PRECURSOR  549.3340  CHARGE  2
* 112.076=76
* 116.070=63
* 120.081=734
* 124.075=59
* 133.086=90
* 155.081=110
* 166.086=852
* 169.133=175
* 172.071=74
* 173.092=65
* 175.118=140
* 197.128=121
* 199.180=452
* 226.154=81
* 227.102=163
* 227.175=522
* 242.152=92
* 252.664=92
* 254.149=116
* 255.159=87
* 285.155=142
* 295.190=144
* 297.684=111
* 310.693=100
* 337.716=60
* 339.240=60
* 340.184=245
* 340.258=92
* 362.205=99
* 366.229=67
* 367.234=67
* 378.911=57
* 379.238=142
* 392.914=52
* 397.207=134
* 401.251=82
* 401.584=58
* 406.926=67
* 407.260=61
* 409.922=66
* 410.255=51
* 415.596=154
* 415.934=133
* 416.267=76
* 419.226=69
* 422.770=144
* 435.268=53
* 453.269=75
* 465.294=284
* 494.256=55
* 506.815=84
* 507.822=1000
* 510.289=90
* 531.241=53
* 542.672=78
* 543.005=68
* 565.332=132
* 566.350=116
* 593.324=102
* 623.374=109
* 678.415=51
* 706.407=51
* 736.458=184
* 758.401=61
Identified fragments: 166.086 (y1 +F), 362.205 (y3 +PV), 419.226 (y4 +G), 758.401 (y7 +PEL), 227.175 (b2 +LI), 340.258 (b3 +L), 566.350 (b5 +PE), 736.458 (b7 +LG), 199.180 (a2), 254.149 (internal GPV), 340.184 (internal LPE), 367.234 (internal LGPV), 397.207 (internal PELG), 453.269 (internal ILPE), 494.256 (internal PELGP), 593.324 (internal PELGPV), 120.081 (imm F)
Top hit: LILPELGPVF
Assignment confidence: 99%
PTMs: none; Precursor error: +0.2 ppm; Backbone bonds with an ion: 6 of 9; Specificity: one end was not made by the enzyme

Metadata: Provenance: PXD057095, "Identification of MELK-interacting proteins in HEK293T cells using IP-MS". The analysed material came from Homo sapiens. Experimental condition: strain: HEK293T; material: cell lysate; extract: anti-FLAG immunoprecipitate, 3×FLAG peptide eluate; time: 48 h after transfection. The peptides come from proteins digested with trypsin. Which instrument and fragmentation? Q Exactive HF and HCD.